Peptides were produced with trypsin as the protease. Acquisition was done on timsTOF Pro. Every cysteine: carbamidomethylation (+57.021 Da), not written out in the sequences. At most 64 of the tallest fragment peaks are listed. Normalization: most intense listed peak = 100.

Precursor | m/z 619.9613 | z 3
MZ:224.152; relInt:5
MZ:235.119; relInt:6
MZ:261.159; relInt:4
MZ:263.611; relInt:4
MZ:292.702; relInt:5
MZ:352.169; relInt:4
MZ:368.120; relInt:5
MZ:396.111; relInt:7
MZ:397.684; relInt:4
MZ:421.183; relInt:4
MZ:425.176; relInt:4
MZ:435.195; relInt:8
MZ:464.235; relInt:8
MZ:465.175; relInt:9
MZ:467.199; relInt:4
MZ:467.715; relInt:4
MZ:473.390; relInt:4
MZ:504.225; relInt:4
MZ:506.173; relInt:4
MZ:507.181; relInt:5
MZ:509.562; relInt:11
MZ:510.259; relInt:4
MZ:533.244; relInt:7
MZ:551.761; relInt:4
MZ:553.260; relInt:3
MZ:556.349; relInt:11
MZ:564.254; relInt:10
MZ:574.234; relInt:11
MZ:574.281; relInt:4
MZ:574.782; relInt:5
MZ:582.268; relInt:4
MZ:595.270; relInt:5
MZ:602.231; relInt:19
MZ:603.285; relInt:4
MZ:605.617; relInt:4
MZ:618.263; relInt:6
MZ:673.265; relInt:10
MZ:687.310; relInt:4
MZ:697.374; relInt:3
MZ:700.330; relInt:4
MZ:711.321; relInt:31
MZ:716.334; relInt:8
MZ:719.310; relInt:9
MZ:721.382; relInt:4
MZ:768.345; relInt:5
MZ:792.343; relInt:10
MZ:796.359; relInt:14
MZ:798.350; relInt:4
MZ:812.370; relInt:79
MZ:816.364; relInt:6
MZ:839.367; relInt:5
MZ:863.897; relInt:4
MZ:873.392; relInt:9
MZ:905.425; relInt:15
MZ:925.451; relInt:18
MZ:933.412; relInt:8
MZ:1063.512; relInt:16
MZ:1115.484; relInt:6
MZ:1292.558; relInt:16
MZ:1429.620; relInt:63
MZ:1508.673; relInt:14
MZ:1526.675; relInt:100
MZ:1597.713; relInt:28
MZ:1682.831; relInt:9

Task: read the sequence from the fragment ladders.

Precursor m/z = 619.9613, charge = 3+, neutral mass = 1856.862 Da.

y ladder (C-terminus first), start = water + proton (19.018):
y 564.254: +545.236 = unidentified residues
y 711.321: +147.067 = F
y 812.370: +101.049 = T
y 925.451: +113.081 = L/I
y 1292.558: +367.107 = unidentified residues
y 1429.620: +137.062 = H
y 1526.675: +97.055 = P
y 1597.713: +71.038 = A
Going from the last y ion to the whole peptide (MH+): 260.16 = a gap (could be F + L/I, in either order)

b ions read from the N-terminal end; the starting point is a proton (1.007):
b2 261.159: +260.152 = a gap (could be F + L/I, in either order)
b 796.359: +535.200 = unidentified residues
b 933.412: +137.053 = H

Joining the ladders at b 796.359 and y 1292.558: 230.04 = perhaps D + D

Combined: (260.152 Da)APH(230.04 Da)HLTF(545.236 Da). These steps give only the mass of each gap. Read L as L or I.

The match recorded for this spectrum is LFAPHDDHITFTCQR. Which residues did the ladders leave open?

Gap 260.152 -> LF (260.152)
Gap 230.04 -> DD (230.054)
Gap 545.236 -> TC(cam)QR (545.238)
Peptide mass: 1856.863 Da (calculated).

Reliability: confident
Labelled peaks: 564.254 -> y4 | 711.321 -> y5 | 812.370 -> y6 | 925.451 -> y7 | 1292.558 -> y10 | 1429.620 -> y11 | 1526.675 -> y12 | 509.562 -> y12 3+ | 1597.713 -> y13 | 533.244 -> y13 3+ | 582.268 -> y14 3+ | 261.159 -> b2 | 796.359 -> b7 | 933.412 -> b8 | 574.281 -> b10 2+ | 397.684 -> y6-H2O 2+ | 1508.673 -> y12-H2O | 905.425 -> a8 | 235.119 -> internal PH | 368.120 -> internal HDD | 421.183 -> internal APHD | 602.231 -> internal PHDDH | 574.782 -> b10 2+ 13C